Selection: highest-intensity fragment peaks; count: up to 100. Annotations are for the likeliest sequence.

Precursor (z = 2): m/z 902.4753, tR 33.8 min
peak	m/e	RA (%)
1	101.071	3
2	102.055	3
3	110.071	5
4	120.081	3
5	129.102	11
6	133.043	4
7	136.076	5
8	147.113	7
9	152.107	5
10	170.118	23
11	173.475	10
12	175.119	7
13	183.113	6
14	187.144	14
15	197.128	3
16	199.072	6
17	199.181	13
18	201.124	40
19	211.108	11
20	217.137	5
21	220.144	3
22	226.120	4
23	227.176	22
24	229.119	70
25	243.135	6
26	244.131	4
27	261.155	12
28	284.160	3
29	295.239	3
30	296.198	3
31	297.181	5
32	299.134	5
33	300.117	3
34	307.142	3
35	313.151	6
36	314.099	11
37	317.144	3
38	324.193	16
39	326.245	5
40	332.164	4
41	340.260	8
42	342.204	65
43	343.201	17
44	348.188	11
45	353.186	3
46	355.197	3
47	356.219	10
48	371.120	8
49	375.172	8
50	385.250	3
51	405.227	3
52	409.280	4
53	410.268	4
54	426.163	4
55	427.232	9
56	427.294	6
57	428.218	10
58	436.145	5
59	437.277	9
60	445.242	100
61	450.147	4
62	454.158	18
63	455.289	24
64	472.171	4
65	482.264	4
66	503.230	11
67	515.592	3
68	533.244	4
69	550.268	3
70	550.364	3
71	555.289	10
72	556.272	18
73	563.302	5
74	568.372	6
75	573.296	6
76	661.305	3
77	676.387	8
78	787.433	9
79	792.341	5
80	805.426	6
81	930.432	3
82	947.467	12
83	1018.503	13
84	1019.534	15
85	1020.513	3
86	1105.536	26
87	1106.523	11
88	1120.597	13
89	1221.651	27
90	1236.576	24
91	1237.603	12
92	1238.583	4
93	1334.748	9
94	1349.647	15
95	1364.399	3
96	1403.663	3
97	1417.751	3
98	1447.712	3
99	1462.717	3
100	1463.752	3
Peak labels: 147.113 y1 +K; 261.155 y2 +N; 348.188 y3 +S; 445.242 y4 +P; 573.296 y5 +Q; 787.433 y6 +K(+86.04); 947.467 y7 +C(+57.02); 1018.503 y8 +A; 1105.536 y9 +S; 1236.576 y10 +M; 1349.647 y11 +L; 229.119 b2 +EV; 342.204 b3 +L; 455.289 b4 +L; 568.372 b5 +L; 129.102 y1-H2O; 244.131 y2-NH3; 427.232 y4-H2O; 428.218 y4-NH3; 555.289 y5-H2O; 556.272 y5-NH3; 930.432 y7-NH3; 211.108 b2-H2O; 324.193 b3-H2O; 437.277 b4-H2O; 550.364 b5-H2O; 102.055 a1; 201.124 a2; 427.294 a4; 199.181 internal LL-CO; 226.120 internal QP; 227.176 internal LL; 299.134 internal PSN; 313.151 internal QPS; 326.245 internal VLL; 332.164 internal LMS; 340.260 internal LLL; 343.201 internal K(+86.04)Q; 375.172 internal C(+57.02)K(+86.04); 450.147 internal MSAC(+57.02); 503.230 internal C(+57.02)K(+86.04)Q; 533.244 internal SAC(+57.02)K(+86.04); 101.071 imm(Q); 133.043 imm(C(cam))
Putative peptide: EVLLLMSAC(+57.02)K(+86.04)QPSNK - fairly high
Mods: carbamidomethylation on C9 and hydroxyisobutyrylation on K10
Formula: C77H134N20O25S2
Theoretical neutral mass: 1802.9270 Da
Explained intensity: 66%
Bonds covered: 13 of 14
Protein: Synaptoporin (Synpr, Q8BGN8)
Precursor neutral mass: 1802.936 Da

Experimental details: Organism(s): Mus musculus. Protease for the digest: trypsin. Instrument = Q Exactive Plus; fragmentation = HCD.